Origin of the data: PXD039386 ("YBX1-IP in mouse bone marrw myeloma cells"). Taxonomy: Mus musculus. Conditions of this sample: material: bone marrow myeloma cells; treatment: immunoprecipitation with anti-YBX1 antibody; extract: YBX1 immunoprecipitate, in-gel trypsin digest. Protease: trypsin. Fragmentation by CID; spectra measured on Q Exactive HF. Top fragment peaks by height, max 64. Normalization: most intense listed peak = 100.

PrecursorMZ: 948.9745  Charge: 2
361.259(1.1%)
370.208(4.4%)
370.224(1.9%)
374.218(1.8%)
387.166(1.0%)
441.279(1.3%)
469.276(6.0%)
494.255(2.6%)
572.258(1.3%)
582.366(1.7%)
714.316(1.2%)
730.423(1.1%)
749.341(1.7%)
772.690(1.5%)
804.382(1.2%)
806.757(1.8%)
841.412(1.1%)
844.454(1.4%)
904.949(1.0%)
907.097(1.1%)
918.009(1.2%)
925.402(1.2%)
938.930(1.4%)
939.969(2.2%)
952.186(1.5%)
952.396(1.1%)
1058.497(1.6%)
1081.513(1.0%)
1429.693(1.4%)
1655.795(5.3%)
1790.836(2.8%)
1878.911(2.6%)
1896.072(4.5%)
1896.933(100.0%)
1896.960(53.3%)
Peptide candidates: {"(+57.02)-LAQVIFDKNDSDFEAK": "about even, 40%"}
Precursor neutral mass: 1895.934 Da
Ions assigned: 370.208 -> b_3, 441.279 -> a_4, 469.276 -> b_4, 494.255 -> y_4, 582.366 -> b_5, 844.454 -> b_7, 925.402 -> y_8, 939.969 -> precursor-H2O(2+), 1655.795 -> y_14, 1896.933 -> precursor